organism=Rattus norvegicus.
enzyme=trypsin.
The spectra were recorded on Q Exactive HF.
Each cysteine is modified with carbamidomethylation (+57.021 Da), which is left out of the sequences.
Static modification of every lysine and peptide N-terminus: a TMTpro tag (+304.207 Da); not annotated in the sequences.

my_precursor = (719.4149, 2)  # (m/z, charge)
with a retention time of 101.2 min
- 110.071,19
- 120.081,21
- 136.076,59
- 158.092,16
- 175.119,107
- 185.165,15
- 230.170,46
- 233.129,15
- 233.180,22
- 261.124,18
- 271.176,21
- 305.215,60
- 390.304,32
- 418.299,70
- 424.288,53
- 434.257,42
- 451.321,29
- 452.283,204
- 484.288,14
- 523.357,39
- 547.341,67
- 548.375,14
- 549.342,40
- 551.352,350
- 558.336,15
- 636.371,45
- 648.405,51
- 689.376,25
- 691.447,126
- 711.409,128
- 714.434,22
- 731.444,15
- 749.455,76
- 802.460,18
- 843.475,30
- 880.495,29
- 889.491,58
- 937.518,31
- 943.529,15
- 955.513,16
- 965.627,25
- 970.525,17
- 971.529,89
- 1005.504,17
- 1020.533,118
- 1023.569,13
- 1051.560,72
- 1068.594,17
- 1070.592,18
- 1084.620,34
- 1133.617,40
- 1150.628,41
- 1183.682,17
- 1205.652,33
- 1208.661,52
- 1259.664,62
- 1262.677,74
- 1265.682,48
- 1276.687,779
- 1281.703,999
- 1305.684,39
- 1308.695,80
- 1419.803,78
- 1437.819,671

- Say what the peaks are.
  y1 +R at 175.119; y5 at 558.336; y6 +M at 689.376; y7 +I at 802.460; y8 +S at 889.491; y9 +M at 1020.533; b1 +L at 418.299; b2 +M at 549.342; b3 +S at 636.371; b4 +I at 749.455; b5 +M at 880.495; b6 +G at 937.518; b7 +N at 1051.560; b8 +V at 1150.628; y1-NH3 at 158.092; y2-NH3 at 271.176; y4-NH3 at 484.288; b4-H2O at 731.444; a1 at 390.304; a7 at 1023.569; prec at 1437.819; cleaved tag at 305.215

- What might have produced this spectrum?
  LMSIMGNVLR, firm, 99%